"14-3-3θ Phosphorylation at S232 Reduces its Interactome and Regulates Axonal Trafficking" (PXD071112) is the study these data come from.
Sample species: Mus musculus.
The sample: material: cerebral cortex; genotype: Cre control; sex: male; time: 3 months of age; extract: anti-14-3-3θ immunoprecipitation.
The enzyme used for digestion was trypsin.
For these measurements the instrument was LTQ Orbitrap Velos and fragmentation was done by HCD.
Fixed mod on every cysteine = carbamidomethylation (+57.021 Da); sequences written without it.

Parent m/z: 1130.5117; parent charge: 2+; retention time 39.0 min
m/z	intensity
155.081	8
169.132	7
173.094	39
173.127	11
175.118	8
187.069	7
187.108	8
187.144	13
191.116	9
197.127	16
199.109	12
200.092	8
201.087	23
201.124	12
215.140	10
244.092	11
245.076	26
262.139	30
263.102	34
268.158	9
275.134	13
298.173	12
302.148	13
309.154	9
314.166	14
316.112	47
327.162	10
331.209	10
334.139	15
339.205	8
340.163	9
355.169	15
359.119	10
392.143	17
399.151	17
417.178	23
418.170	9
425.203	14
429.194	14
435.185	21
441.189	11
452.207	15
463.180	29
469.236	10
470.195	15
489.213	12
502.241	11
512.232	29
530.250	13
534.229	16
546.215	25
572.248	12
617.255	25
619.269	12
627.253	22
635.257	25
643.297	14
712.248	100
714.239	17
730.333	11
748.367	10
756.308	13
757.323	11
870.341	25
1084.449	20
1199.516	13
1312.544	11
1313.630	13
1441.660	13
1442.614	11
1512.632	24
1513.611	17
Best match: TAFDEAIAELDTLNEDSYKD, probability 0.99
Modifications: none
Formula: C97H146N22O40
Theoretical neutral mass: 2259.0067 Da
Precursor error: +1.0 ppm
Share of listed intensity explained: 40%
Cleavages seen: 11 of 19
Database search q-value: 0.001
From protein: 14-3-3 protein theta (Ywhaq, P68254)
Observed mass: 2259.009 Da
Cleavage: one end was not made by the enzyme
Ion assignments: y2 = 262.14; y3 = 425.20; y4 = 512.23; y5 = 627.25; y6 = 756.31; y7 = 870.34; y10 = 1199.52; y12 = 1441.66; b2 = 173.09; b4 = 435.19; b6 = 635.26; b2-H2O = 155.08; b3-H2O = 302.15; b4-H2O = 417.18; b5-H2O = 546.22; b6-H2O = 617.26; b7-H2O = 730.33; internal DEA = 316.11; internal AFD = 334.14; internal NED = 359.12; internal FDE = 392.14; internal DEAI = 429.19; internal AFDE = 463.18